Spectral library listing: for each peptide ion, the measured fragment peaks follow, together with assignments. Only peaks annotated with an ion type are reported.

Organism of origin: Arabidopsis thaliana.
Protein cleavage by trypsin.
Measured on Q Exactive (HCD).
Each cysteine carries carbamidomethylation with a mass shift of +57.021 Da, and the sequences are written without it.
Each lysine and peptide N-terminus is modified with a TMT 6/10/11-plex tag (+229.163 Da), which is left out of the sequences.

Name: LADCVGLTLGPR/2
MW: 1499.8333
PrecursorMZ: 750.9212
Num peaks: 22
112.0863 4 immonium R-NH3
158.0919 6 y1-NH3
175.1181 17 y1
230.1690 100 cleaved tag
255.1430 10 y2-NH3
312.1644 14 y3-NH3
315.2579 17 a1
329.1900 5 y3
343.2525 27 b1
414.2939 12 b2
529.3166 42 b3
689.3443 10 b4
713.4317 5 y7
742.4117 6 precursor-NH3^2+
788.4080 6 b5
845.4374 9 b6
958.5137 5 b7
972.5255 59 y9
1041.5543 8 b8-H2O
1059.5671 5 b8
1087.5468 18 y10
1158.5890 17 y11
Probability correct: 99%

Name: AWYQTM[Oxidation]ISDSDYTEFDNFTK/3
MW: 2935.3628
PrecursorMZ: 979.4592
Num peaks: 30
120.0807 36 immonium F
136.0747 64 immonium Y
203.0661 30 int SD
203.1026 15 int TE-CO
230.1690 82 cleaved tag
231.0970 18 int TE
273.2100 16 a1
301.2062 37 b1
376.2759 77 y1
477.3210 100 y2
487.2872 32 b2
622.3464 16 a3
624.3868 52 y3
625.4008 25 y3 isotope
650.3500 44 b3
738.4357 46 y4
778.4047 71 b4
836.4360 15 y5-NH3
853.4617 55 y5
861.4328 17 b5-H2O
879.4539 35 b5
962.4973 26 b6-CH4SO
1000.5234 51 y6
1026.4934 35 b6
1027.4972 37 b6 isotope
1112.5602 14 y7-NH3
1129.5728 15 y7
1130.5874 21 y7 isotope
1139.5724 18 b7
1230.6237 18 y8
Probability correct: 99%

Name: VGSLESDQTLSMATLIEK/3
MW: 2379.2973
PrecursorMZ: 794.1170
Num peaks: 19
219.0824 13 int SM
230.1734 100 cleaved tag
244.0961 12 int DQ
329.2441 10 b1
376.2814 90 y1
473.2991 12 b3
505.3270 80 y2
586.3853 29 b4
618.4146 83 y3
715.4305 57 b5
731.4998 28 y4
802.4622 25 b6
803.4753 11 b6 isotope
832.5500 29 y5
903.5941 15 y6
917.4982 46 b7
1045.5537 29 b8
1128.5990 22 b9-H2O
1146.6121 20 b9
Probability correct: 99%

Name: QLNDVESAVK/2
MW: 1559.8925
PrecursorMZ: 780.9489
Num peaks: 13
230.1689 100 cleaved tag
330.2320 8 a1
358.2276 18 b1
376.2739 31 y1
471.3135 6 b2
529.3494 6 y3-NH3
546.3804 10 y3
633.4090 6 y4
700.3809 17 b4
772.4413 13 precursor-NH3^2+
861.5161 6 y6
1015.5189 6 b7
1186.6339 11 y9-NH3
Probability correct: 99%

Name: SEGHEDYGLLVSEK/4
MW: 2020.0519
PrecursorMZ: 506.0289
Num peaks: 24
110.0729 16 immonium H
136.0780 17 immonium Y
187.1102 3 int VS
189.0905 4 int SE-CO
217.0883 2 int SE
230.1737 20 cleaved tag
244.1590 4 y2-H2O^2+
320.6722 10 b4^2+
376.2820 32 y1
385.1960 12 b5^2+
433.7036 4 b6-H2O^2+
442.7078 32 b6^2+
487.3159 4 y2-H2O
503.2724 4 b3
524.2427 11 b7^2+
543.7474 8 b8-H2O^2+
552.7520 100 b8^2+
592.3593 43 y3
609.2890 10 b9^2+
640.3394 6 b4
691.4301 5 y4
769.3838 3 b5
884.4216 3 b6
1104.4829 3 b8
Probability correct: 99%